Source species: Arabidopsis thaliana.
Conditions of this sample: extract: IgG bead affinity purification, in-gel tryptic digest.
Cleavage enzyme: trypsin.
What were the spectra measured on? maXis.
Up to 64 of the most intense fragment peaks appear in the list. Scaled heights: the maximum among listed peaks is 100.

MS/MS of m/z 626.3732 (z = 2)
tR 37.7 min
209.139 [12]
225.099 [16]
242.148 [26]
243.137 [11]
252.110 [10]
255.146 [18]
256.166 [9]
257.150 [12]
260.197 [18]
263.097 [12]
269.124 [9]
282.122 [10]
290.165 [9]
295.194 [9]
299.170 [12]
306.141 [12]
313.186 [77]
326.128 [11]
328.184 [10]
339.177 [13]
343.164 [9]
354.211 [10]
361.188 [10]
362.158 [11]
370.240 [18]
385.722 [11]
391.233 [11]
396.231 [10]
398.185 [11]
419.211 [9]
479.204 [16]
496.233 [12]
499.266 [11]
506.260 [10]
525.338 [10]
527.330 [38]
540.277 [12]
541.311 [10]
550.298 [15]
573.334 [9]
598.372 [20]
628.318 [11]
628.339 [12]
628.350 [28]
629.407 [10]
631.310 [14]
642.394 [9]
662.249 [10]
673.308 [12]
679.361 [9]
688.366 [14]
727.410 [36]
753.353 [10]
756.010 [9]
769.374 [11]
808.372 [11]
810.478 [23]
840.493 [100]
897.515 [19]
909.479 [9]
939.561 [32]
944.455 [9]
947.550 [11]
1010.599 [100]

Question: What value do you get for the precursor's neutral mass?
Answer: The m/z less the proton mass (1.00728), all multiplied by 2, is 1250.732 Da.

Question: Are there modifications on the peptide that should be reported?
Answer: No modification to report.

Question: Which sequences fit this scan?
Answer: IQAVIEAGVVPR (confidence 0.99)

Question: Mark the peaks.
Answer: {"242.148": "b2", "255.146": "y2-NH3", "256.166": "internal GVV", "299.170": "internal QAV", "313.186": "b3", "354.211": "y3-NH3", "525.338": "b5", "527.330": "y5", "598.372": "y6", "727.410": "y7", "840.493": "y8", "939.561": "y9", "1010.599": "y10"}

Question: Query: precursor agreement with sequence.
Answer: Calculated m/z 626.3746 implies an error of -2.3 ppm.

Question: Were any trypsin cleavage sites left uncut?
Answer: None present.